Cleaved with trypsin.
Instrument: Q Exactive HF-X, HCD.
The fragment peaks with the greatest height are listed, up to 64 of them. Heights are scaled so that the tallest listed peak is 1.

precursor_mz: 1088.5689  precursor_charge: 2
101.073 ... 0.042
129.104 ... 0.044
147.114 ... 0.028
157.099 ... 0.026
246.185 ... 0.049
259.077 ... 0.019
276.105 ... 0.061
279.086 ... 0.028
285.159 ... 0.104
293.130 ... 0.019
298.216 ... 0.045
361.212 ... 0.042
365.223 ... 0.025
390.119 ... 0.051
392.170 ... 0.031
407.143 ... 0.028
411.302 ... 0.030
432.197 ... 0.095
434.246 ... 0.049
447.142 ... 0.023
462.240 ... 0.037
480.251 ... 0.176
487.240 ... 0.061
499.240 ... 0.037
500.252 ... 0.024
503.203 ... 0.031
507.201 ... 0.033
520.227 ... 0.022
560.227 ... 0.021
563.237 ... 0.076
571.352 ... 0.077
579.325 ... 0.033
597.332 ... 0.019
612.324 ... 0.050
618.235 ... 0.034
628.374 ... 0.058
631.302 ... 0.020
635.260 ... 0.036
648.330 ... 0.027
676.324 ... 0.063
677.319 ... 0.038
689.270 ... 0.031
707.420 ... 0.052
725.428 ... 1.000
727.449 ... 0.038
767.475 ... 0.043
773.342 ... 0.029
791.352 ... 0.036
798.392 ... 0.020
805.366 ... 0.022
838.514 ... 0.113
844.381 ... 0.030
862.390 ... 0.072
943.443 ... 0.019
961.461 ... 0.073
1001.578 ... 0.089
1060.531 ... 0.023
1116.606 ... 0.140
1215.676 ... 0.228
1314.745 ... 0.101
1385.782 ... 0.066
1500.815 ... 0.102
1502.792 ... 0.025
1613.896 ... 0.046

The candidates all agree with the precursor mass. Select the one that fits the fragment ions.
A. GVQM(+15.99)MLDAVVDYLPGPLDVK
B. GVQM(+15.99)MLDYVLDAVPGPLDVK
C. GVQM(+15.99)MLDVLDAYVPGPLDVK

It's A: GVQM(+15.99)MLDAVVDYLPGPLDVK. b and y ions matched: 23 for A, 15 for B and 15 for C.

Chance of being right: 95%
Peak annotations:
y1	147.114
y2	246.185
y3	361.212
y5	571.352
y6	628.374
y7	725.428
y8	838.514
y9	1001.578
y10	1116.606
y11	1215.676
y12	1314.745
y13	1385.782
y14	1500.815
y15	1613.896
b2	157.099
b3	285.159
b4	432.197
b5	563.237
b6	676.324
b7	791.352
b8	862.390
b9	961.461
b10	1060.531
y7-H2O	707.420
b5-CH4SO	499.240
b6-CH4SO	612.324
b7-H2O	773.342
b8-CH4SO	798.392
b8-H2O	844.381
b9-H2O	943.443
a2	129.104
a6	648.330
int(QM(+15.99))	276.105
int(M(+15.99)M)	279.086
int(LPGP)	365.223
int(M(+15.99)ML)	392.170
int(PGPLD)	480.251
int(M(+15.99)MLD)	507.201
int(PGPLDV)	579.325
immonium Q	101.073